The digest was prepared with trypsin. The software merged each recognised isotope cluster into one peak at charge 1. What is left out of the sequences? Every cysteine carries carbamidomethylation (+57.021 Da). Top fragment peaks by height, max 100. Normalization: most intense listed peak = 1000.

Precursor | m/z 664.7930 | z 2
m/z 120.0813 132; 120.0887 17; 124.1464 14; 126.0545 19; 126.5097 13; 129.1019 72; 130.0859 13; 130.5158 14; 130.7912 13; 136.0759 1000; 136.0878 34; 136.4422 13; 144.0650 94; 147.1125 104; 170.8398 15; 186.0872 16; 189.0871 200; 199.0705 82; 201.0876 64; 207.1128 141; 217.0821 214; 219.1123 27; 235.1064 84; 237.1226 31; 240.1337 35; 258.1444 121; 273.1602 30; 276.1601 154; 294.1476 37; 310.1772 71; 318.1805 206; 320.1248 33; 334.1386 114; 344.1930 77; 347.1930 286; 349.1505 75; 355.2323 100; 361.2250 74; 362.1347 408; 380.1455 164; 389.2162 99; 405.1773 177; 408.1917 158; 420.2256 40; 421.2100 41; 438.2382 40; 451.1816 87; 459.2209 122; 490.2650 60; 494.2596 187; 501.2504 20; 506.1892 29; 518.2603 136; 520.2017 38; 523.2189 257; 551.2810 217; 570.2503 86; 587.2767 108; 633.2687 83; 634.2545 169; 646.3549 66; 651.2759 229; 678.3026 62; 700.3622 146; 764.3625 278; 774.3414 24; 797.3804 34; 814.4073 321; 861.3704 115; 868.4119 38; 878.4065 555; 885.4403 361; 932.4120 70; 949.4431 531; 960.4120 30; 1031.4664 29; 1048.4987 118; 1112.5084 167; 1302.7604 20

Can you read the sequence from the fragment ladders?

For the precursor at m/z 664.7930 in charge state 2+, the neutral mass is 1327.571 Da.

y fragments, read from the C-terminus, starting with one water and one proton (19.018):
y1 147.1125: +128.0947 = K
y2 294.1476: +147.0351 = M(+15.99)
y3 408.1917: +114.0441 = N
y4 523.2189: +115.0272 = D
y5 651.2759: +128.0570 = Q
y6 764.3625: +113.0866 = L/I
y7 878.4065: +114.0440 = N
y8 949.4431: +71.0366 = A
y9 1112.5084: +163.0653 = Y
Last y -> MH+ (whole peptide): 216.07 = possibly D + T, or E + S

The b-ion series, read from the N-terminus, with a start of 1.007 (one proton):
b2 217.0821: +216.0748 = possibly D + T, or E + S
b3 380.1455: +163.0634 = Y
b4 451.1816: +71.0361 = A
b6 678.3026: +227.1210 = possibly A + R, or L/I + N, or Q + V

Together the steps give [216.0748 Da]YANLQDNM(ox)K, with each open stretch written as its mass. L = Leu or Ile.

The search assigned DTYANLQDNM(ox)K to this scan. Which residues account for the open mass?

216.0748 = DT (calculated 216.075)
The whole peptide comes to 1327.571 Da, against 1327.571 measured.

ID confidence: secure, 99%
Fragment assignments: y1-H2O = 129.1019, y1-NH3 = 130.0859, immonium Y = 136.0759, y1 = 147.1125, internal AN = 186.0872, a2 = 189.0871, b2-H2O = 199.0705, internal YA-CO = 207.1128, b2 = 217.0821, internal YA = 235.1064, y2 = 294.1476, y3-CH4SO = 344.1930, internal YAN = 349.1505, b3-H2O = 362.1347, b3 = 380.1455, y3 = 408.1917, b4 = 451.1816, y4-CH4SO = 459.2209, y4-NH3 = 506.1892, y4 = 523.2189, y5-CH4SO = 587.2767, y5-H2O = 633.2687, y5-NH3 = 634.2545, y5 = 651.2759, b6 = 678.3026, y6-CH4SO = 700.3622, y6 = 764.3625, y7-CH4SO = 814.4073, y7-NH3 = 861.3704, y7 = 878.4065, y8-CH4SO = 885.4403, y8-NH3 = 932.4120, y8 = 949.4431, y9 = 1112.5084